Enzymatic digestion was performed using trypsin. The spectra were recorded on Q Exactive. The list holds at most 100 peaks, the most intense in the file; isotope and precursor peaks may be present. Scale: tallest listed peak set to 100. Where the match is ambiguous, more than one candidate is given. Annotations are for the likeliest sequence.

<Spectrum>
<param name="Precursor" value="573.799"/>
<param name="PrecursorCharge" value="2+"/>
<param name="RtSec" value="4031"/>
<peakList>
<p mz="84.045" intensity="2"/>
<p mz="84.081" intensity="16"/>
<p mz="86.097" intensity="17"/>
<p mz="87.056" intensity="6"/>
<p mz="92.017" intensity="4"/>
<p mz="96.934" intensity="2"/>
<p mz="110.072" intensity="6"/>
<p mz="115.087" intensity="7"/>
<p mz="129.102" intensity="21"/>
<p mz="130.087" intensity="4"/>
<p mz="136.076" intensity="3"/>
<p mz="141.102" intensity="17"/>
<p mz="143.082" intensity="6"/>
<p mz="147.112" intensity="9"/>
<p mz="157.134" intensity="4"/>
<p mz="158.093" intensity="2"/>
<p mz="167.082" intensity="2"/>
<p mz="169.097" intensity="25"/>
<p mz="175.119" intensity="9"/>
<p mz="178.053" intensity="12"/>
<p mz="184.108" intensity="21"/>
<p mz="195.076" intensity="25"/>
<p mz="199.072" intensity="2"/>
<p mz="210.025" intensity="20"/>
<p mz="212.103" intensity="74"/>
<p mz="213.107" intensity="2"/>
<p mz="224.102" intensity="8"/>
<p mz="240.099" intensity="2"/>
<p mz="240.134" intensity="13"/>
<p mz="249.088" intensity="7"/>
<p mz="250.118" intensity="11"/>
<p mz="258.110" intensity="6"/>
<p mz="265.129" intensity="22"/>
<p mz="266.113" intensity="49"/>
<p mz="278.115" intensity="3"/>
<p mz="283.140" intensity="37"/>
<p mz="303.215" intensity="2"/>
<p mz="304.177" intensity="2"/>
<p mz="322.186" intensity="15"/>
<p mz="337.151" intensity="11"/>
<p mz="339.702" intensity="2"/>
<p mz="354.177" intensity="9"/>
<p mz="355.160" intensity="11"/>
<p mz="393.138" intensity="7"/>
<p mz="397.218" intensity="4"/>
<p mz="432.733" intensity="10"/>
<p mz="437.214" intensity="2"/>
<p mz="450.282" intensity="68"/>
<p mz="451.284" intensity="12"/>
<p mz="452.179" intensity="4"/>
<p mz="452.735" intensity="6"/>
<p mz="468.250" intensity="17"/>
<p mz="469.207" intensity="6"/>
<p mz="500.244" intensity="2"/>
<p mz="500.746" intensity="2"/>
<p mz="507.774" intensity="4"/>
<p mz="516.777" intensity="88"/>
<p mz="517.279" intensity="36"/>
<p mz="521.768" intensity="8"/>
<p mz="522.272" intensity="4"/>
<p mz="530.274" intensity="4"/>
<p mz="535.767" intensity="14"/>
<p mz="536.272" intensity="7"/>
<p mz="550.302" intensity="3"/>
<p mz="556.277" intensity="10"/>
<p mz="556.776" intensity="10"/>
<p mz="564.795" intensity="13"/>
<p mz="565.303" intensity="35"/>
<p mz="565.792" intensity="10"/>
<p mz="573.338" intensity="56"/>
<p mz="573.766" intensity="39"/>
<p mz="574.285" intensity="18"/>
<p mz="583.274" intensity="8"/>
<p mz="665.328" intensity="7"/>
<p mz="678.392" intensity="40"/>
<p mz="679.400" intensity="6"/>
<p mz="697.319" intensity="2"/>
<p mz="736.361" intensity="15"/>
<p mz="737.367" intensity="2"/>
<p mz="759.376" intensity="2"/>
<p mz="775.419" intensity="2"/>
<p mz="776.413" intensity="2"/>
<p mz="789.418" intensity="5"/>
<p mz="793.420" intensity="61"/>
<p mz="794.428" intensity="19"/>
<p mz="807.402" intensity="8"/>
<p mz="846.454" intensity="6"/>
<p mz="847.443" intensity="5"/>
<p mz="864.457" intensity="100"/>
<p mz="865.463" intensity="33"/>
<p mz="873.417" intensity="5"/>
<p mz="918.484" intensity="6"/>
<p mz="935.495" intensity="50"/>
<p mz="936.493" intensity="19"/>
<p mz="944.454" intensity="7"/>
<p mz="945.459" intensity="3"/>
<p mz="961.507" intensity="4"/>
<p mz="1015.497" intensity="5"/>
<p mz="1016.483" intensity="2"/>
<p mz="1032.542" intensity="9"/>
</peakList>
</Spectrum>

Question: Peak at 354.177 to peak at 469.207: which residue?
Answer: It works out to 115.030, which fits aspartate (D) (residue mass 115.027).

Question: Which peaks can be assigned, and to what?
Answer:
y1	147.112
y2	303.215
y3	450.282
y4	565.303
y5	678.392
y5 2+	339.702
y6	793.420
y6 2+	397.218
y7	864.457
y7 2+	432.733
y8	935.495
y8 2+	468.250
y9	1032.542
y9 2+	516.777
b2	212.103
b3	283.140
b4	354.177
b5	469.207
b7	697.319
b9 2+	500.746
y1-H2O	129.102
y1-NH3	130.087
y7-H2O	846.454
y9-H2O 2+	507.774
b2-NH3	195.076
b3-H2O	265.129
b3-NH3	266.113
b4-NH3	337.151
b5-NH3	452.179
a1	87.056
a2	184.108
precursor-H2O 2+	564.795
int(AA-CO)	115.087
int(PA-CO)	141.102
int(AA)	143.082
int(PA)	169.097
int(PAA)	240.134
int(AAD)	258.110
int(FR)	304.177
int(PAAD)	355.160
int(PAADLD)	583.274
imm K-NH3	84.081
imm L/I	86.097
b2 13C	213.107
y3 13C	451.284
y9 2+ 13C	517.279
y5 13C	679.400
y6 13C	794.428
y7 13C	865.463
y8 13C	936.493

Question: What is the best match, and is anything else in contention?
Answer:
  NPAADLDFRK | 99%

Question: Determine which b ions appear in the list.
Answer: b2, b3, b4, b5, b7 and b9.

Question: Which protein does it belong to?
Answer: Protein smoothened (smo, P91682), residues 900 to 909.

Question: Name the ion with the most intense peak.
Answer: The signal at m/z 864.457 is annotated y7: the last 7 residues (ADLDFRK), charge 1+.

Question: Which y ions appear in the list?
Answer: y1, y2, y3, y4, y5, y6, y7, y8 and y9.